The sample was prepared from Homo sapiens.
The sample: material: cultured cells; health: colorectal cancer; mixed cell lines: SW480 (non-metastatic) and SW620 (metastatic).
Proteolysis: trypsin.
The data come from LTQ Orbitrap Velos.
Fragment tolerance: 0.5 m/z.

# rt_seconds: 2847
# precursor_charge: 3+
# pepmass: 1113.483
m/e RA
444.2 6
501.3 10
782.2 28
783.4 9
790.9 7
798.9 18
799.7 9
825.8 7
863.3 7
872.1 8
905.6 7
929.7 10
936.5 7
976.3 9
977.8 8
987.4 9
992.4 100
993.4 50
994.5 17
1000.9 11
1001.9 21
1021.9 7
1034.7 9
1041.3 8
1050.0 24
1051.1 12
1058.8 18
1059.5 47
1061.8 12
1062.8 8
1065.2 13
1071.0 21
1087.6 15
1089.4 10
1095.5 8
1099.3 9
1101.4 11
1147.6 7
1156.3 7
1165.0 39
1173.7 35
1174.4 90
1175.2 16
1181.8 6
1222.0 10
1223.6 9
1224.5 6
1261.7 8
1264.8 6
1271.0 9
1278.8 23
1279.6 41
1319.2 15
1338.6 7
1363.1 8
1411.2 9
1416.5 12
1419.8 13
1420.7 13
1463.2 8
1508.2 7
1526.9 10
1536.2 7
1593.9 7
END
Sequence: GPPQQHGHHNEFDDEFEDDDPLPAIGHC[+57.0215]K (very strong, 99%)
Molecular formula: C143H200N42O50S | Theoretical neutral mass: 3337.4119 Da | Explained intensity: 48% | Cleavages seen: 12 of 28 | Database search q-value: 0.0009 | From protein: Formin-binding protein 1-like (FNBP1L, Q5T0N5) | Position in protein: 516-544 | Protein's organism: Homo sapiens | Precursor neutral mass: 3337.427 Da | Residues whose order the peaks leave open: G1-Q5, H6-H9, N10-D13, E15-E17, P21-L22, P23-A24, H27-C28
Annotated peaks:
992.4 → y9
1174.4 → b20 2+
993.4 → y9 13C
1165.0 → b20-H2O 2+
782.2 → y7
1050.0 → b18-H2O 2+
1278.8 → b22 2+
1001.9 → b17 2+
1058.8 → b18 2+
1419.8 → b25 2+
1065.2 → b28 3+
1416.5 → y24 2+
929.7 → y16 2+
501.3 → y4
976.3 → b9
872.1 → y15 2+
1363.1 → b24 2+
444.2 → y3
1181.8 → y20 2+